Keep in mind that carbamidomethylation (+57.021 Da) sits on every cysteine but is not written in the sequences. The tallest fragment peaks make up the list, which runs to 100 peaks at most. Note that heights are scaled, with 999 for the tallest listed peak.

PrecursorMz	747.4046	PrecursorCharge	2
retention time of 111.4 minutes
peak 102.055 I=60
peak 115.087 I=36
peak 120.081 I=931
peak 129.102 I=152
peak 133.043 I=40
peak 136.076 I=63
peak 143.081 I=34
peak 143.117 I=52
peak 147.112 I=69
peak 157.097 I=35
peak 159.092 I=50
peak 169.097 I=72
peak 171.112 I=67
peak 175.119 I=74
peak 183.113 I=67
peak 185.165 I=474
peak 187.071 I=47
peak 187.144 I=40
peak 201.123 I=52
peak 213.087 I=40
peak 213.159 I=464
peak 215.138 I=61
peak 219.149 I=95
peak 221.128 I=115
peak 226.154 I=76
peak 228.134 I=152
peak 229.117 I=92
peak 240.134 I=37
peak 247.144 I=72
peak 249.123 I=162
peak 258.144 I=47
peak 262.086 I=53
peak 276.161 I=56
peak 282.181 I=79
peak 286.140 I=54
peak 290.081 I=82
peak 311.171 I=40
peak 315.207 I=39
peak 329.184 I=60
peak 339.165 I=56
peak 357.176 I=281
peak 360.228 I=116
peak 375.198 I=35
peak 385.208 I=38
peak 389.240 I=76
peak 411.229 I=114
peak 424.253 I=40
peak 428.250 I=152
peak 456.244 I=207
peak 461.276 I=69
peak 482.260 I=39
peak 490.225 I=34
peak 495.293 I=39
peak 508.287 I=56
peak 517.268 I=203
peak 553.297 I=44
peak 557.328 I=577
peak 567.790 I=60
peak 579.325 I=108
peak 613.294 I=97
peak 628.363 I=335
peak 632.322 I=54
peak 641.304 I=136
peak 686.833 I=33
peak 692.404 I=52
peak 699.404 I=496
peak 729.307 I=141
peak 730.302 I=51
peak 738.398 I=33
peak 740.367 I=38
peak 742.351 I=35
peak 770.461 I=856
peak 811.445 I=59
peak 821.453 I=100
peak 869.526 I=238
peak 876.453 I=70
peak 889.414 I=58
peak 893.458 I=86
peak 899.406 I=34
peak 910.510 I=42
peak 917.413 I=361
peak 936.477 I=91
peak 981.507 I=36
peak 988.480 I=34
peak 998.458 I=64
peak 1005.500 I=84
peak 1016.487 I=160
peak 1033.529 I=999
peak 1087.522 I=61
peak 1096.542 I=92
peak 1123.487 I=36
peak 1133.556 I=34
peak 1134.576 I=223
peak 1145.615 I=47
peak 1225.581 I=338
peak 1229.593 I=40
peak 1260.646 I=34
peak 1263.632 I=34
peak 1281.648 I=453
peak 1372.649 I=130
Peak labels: 175.12 y1; 508.29 y4; 579.33 y5; 692.40 y6; 821.45 y7; 411.23 y7²⁺; 936.48 y8; 1033.53 y9; 517.27 y9²⁺; 1134.58 y10; 567.79 y10²⁺; 1281.65 y11; 213.16 b2; 360.23 b3; 461.28 b4; 1263.63 y11-H2O; 632.32 y11-H2O²⁺; 185.17 a2; 738.40 parent-H2O²⁺; 102.06 imm E; 120.08 imm F; 136.08 imm Y
Likeliest peptide: IVFTPDEIAYAVR (firm)
Formula: C70H108N16O20
Precursor error: +1.4 ppm
Matched intensity: 37%
Cleavages seen: 9 of 12
Order not fixed by the main ion series: I1-V2, Y10-V12
Likely interfering peptide: AGVEVPKNWDEFVAAAPALEK/3 at m/z 747.72, with 147.11 y1; 228.13 b3; 357.18 b4; 389.24 y3; 456.24 b5; 553.30 b6; 557.33 y5; 628.36 y6; 699.40 y7; 1096.54 b10; 1145.62 y11; 1225.58 b11; 1260.65 y12; 1372.65 b12

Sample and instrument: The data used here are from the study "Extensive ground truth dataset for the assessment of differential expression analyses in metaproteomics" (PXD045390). The proteins underwent trypsin digestion. For these measurements the instrument was Orbitrap Exploris 480 and fragmentation was done by HCD.